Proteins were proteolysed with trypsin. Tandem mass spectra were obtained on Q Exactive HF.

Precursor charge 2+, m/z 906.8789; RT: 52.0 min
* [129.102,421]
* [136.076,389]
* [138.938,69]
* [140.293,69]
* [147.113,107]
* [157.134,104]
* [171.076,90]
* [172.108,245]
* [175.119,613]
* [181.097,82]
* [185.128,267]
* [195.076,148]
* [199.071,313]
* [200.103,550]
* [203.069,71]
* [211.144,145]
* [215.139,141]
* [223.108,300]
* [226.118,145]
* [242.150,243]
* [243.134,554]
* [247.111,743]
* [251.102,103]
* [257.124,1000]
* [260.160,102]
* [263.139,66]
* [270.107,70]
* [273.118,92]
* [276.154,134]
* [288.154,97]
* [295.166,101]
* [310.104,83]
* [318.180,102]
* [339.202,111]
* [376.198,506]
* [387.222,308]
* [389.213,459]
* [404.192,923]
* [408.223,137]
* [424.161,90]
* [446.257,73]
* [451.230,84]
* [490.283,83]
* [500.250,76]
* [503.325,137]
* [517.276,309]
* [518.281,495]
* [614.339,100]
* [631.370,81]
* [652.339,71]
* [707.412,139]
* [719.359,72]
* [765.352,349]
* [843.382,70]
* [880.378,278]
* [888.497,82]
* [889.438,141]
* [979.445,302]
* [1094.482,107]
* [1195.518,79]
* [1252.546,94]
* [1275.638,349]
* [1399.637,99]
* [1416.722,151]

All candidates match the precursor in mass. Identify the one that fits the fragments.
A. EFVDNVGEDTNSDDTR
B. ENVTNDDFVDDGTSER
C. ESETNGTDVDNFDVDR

C
Number of matched b and y ions: 1 for A, 1 for B and 8 for C.

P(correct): 0.99
Peak annotations: [(175.119, "y1"), (199.071, "b2-H2O"), (273.118, "y2-NH3"), (389.213, "y3"), (765.352, "y6"), (880.378, "y7"), (979.445, "y8"), (1094.482, "y9"), (1195.518, "y10"), (1252.546, "y11")]